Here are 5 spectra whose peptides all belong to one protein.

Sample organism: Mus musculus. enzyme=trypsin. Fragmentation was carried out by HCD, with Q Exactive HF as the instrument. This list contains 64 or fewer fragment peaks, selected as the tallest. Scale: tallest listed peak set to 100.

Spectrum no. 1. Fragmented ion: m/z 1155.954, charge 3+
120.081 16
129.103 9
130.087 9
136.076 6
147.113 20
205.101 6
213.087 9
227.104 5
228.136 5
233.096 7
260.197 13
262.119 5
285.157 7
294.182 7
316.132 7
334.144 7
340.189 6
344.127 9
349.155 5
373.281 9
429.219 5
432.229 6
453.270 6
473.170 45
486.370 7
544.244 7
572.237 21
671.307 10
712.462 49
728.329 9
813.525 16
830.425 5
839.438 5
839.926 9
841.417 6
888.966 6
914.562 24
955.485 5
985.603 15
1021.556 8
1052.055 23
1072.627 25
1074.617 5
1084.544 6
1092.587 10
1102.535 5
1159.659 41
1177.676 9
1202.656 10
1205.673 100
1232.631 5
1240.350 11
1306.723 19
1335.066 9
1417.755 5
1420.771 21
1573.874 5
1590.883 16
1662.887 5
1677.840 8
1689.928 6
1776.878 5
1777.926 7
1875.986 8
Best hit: TMTLFSALRALPDMEVVGLNFSSATTPELLLK
Confidence in the match: 99%
What each peak is:
120.081 16 Imm-F
129.103 9 y1-H2O
130.087 9 y1-NH3
136.076 6 ?
147.113 20 y1
205.101 6 a2
213.087 9 internal-PD
227.104 5 internal-PE
228.136 5 internal-LN
233.096 7 b2
260.197 13 y2
262.119 5 internal-NF
285.157 7 internal-GLN
294.182 7 ?
316.132 7 b3-H2O
334.144 7 b3
340.189 6 internal-PEL
344.127 9 internal-PDM
349.155 5 ?
373.281 9 y3
429.219 5 b4-H2O
432.229 6 ?
453.270 6 internal-PELL
473.170 45 internal-PDME
486.370 7 y4
544.244 7 ?
572.237 21 internal-PDMEV
671.307 10 internal-PDMEVV
712.462 49 y6
728.329 9 ?
813.525 16 ?
830.425 5 b15-H2O^2
839.438 5 ?
839.926 9 ?
841.417 6 ?
888.966 6 b16^2
914.562 24 y8
955.485 5 ?
985.603 15 y9
1021.556 8 b9
1052.055 23 ?
1072.627 25 y10
1074.617 5 ?
1084.544 6 ?
1092.587 10 b10
1102.535 5 ?
1159.659 41 y11
1177.676 9 a11
1202.656 10 ?
1205.673 100 b11
1232.631 5 b23-NH3^2
1240.350 11 ?
1306.723 19 y12
1335.066 9 ?
1417.755 5 b13
1420.771 21 y13
1573.874 5 ?
1590.883 16 y15
1662.887 5 ?
1677.840 8 b15
1689.928 6 y16
1776.878 5 ?
1777.926 7 ?
1875.986 8 b17

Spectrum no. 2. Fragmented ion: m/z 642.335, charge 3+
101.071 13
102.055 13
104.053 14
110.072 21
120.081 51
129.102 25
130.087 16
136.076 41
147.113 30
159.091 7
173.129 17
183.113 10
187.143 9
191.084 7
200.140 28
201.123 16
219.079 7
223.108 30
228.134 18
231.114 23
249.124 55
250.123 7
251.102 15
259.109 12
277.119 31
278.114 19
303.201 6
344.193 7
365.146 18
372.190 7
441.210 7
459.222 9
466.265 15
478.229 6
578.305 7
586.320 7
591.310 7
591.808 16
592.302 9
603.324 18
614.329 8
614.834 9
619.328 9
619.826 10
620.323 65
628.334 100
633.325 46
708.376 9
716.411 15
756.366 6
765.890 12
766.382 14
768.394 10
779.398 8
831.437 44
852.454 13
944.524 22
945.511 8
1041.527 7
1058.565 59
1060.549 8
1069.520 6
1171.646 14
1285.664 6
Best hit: EFISYNINIDIHYGVK
Confidence in the match: 99%
What each peak is:
101.071 13 ?
102.055 13 a1
104.053 14 ?
110.072 21 Imm-H
120.081 51 Imm-F
129.102 25 y1-H2O
130.087 16 y1-NH3
136.076 41 Imm-Y
147.113 30 y1
159.091 7 ?
173.129 17 internal-IS-CO
183.113 10 internal-IS-H2O
187.143 9 ?
191.084 7 ?
200.140 28 internal-NI-CO
201.123 16 internal-IS
219.079 7 ?
223.108 30 internal-SY-CO
228.134 18 internal-NI
231.114 23 ?
249.124 55 a2
250.123 7 ?
251.102 15 internal-SY
259.109 12 b2-H2O
277.119 31 b2
278.114 19 internal-YN
303.201 6 y3
344.193 7 ?
365.146 18 internal-SYN
372.190 7 b3-H2O
441.210 7 ?
459.222 9 b4-H2O
466.265 15 y4
478.229 6 internal-ISYN
578.305 7 ?
586.320 7 y10^2
591.310 7 ?
591.808 16 ?
592.302 9 ?
603.324 18 y5
614.329 8 ?
614.834 9 ?
619.328 9 ?
619.826 10 ?
620.323 65 ?
628.334 100 ?
633.325 46 ?
708.376 9 ?
716.411 15 y6
756.366 6 ?
765.890 12 ?
766.382 14 ?
768.394 10 y13^2
779.398 8 ?
831.437 44 y7
852.454 13 ?
944.524 22 y8
945.511 8 ?
1041.527 7 y9-NH3
1058.565 59 y9
1060.549 8 ?
1069.520 6 ?
1171.646 14 y10
1285.664 6 ?

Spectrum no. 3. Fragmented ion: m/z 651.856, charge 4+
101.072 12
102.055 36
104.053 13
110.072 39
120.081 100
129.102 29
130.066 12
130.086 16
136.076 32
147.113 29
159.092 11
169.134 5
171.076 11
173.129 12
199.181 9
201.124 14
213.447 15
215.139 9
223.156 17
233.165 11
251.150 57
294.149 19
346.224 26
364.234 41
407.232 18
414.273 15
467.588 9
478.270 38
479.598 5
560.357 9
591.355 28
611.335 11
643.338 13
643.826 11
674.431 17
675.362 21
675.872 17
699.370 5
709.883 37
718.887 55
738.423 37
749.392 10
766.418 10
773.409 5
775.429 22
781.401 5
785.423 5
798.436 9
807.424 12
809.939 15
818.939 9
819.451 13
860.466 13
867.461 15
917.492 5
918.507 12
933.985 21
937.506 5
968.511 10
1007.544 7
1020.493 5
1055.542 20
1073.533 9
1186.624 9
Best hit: HLLPVETQRFQSISTEFLALM[Oxidation]K
Confidence in the match: 99%
What each peak is:
101.072 12 Imm-Q
102.055 36 Imm-E
104.053 13 Imm-M
110.072 39 Imm-H
120.081 100 Imm-F
129.102 29 y1-H2O
130.066 12 ?
130.086 16 y1-NH3
136.076 32 ?
147.113 29 y1
159.092 11 ?
169.134 5 ?
171.076 11 ?
173.129 12 internal-SI-CO
199.181 9 ?
201.124 14 internal-SI
213.447 15 ?
215.139 9 ?
223.156 17 a2
233.165 11 ?
251.150 57 b2
294.149 19 y2
346.224 26 b3-H2O
364.234 41 b3
407.232 18 y3
414.273 15 y4-CH4SO
467.588 9 ?
478.270 38 y4
479.598 5 b12^3
560.357 9 b5
591.355 28 y5
611.335 11 b10^2
643.338 13 ?
643.826 11 ?
674.431 17 ?
675.362 21 b11^2
675.872 17 ?
699.370 5 ?
709.883 37 b12-H2O^2
718.887 55 b12^2
738.423 37 y6
749.392 10 ?
766.418 10 b13-H2O^2
773.409 5 ?
775.429 22 b13^2
781.401 5 ?
785.423 5 y20^3
798.436 9 ?
807.424 12 ?
809.939 15 b14-H2O^2
818.939 9 b14^2
819.451 13 ?
860.466 13 b15-H2O^2
867.461 15 y7
917.492 5 ?
918.507 12 b8
933.985 21 b16^2
937.506 5 ?
968.511 10 y8
1007.544 7 ?
1020.493 5 ?
1055.542 20 y9
1073.533 9 ?
1186.624 9 ?

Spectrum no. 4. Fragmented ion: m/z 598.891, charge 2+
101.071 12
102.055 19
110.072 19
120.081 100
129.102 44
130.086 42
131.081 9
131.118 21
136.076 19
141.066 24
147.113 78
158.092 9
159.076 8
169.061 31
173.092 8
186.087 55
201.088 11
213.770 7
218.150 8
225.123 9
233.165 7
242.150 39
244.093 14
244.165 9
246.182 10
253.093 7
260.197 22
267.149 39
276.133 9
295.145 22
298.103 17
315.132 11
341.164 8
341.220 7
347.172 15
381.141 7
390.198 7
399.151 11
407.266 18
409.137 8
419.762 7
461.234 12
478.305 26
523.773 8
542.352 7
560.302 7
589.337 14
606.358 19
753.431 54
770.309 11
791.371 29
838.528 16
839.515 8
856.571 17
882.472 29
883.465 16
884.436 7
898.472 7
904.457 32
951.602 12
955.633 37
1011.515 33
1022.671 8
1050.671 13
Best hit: LQVLLRDIVK
Confidence in the match: 99%
What each peak is:
101.071 12 Imm-Q
102.055 19 ?
110.072 19 ?
120.081 100 ?
129.102 44 y1-H2O
130.086 42 y1-NH3
131.081 9 ?
131.118 21 ?
136.076 19 ?
141.066 24 ?
147.113 78 y1
158.092 9 ?
159.076 8 ?
169.061 31 ?
173.092 8 ?
186.087 55 ?
201.088 11 ?
213.770 7 ?
218.150 8 ?
225.123 9 b2-NH3
233.165 7 ?
242.150 39 b2
244.093 14 ?
244.165 9 ?
246.182 10 y2
253.093 7 ?
260.197 22 ?
267.149 39 ?
276.133 9 ?
295.145 22 ?
298.103 17 ?
315.132 11 ?
341.164 8 ?
341.220 7 b3
347.172 15 ?
381.141 7 ?
390.198 7 ?
399.151 11 ?
407.266 18 ?
409.137 8 ?
419.762 7 b7^2
461.234 12 ?
478.305 26 ?
523.773 8 ?
542.352 7 y9^2
560.302 7 ?
589.337 14 ?
606.358 19 ?
753.431 54 ?
770.309 11 ?
791.371 29 ?
838.528 16 b7
839.515 8 ?
856.571 17 y7
882.472 29 ?
883.465 16 ?
884.436 7 ?
898.472 7 ?
904.457 32 ?
951.602 12 b8
955.633 37 y8
1011.515 33 ?
1022.671 8 a9
1050.671 13 b9
Likely co-fragmented peptide: ANEEFQAFLK [z=2] - 186.087 (b2) | 260.197 (y2) | 315.132 (b3) | 407.266 (y3) | 478.305 (y4) | 753.431 (y6) | 882.472 (y7) | 1011.515 (y8)

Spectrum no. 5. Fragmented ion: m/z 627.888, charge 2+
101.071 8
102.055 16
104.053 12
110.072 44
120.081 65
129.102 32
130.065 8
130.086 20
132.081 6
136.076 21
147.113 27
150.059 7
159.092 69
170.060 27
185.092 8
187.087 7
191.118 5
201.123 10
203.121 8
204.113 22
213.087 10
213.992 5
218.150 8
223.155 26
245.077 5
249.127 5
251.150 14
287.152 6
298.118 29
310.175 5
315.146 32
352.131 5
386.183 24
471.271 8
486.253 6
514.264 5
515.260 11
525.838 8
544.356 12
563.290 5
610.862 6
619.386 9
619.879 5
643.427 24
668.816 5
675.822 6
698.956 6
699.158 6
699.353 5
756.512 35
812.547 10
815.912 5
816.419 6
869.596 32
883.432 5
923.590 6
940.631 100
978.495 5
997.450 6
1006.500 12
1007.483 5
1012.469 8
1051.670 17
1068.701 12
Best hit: WQALLVQIRK
Confidence in the match: 99%
What each peak is:
101.071 8 Imm-Q
102.055 16 ?
104.053 12 ?
110.072 44 ?
120.081 65 ?
129.102 32 y1-H2O
130.065 8 ?
130.086 20 y1-NH3
132.081 6 ?
136.076 21 ?
147.113 27 y1
150.059 7 ?
159.092 69 Imm-W
170.060 27 ?
185.092 8 ?
187.087 7 ?
191.118 5 ?
201.123 10 ?
203.121 8 ?
204.113 22 ?
213.087 10 ?
213.992 5 ?
218.150 8 ?
223.155 26 ?
245.077 5 ?
249.127 5 ?
251.150 14 ?
287.152 6 a2
298.118 29 b2-NH3
310.175 5 ?
315.146 32 b2
352.131 5 ?
386.183 24 b3
471.271 8 ?
486.253 6 ?
514.264 5 ?
515.260 11 ?
525.838 8 ?
544.356 12 y4
563.290 5 ?
610.862 6 ?
619.386 9 ?
619.879 5 ?
643.427 24 y5
668.816 5 ?
675.822 6 ?
698.956 6 ?
699.158 6 ?
699.353 5 ?
756.512 35 y6
812.547 10 ?
815.912 5 ?
816.419 6 ?
869.596 32 y7
883.432 5 ?
923.590 6 ?
940.631 100 y8
978.495 5 ?
997.450 6 ?
1006.500 12 ?
1007.483 5 ?
1012.469 8 ?
1051.670 17 y9-NH3
1068.701 12 ?

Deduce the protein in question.
Cytoplasmic dynein 1 heavy chain 1 (Dync1h1, Q9JHU4).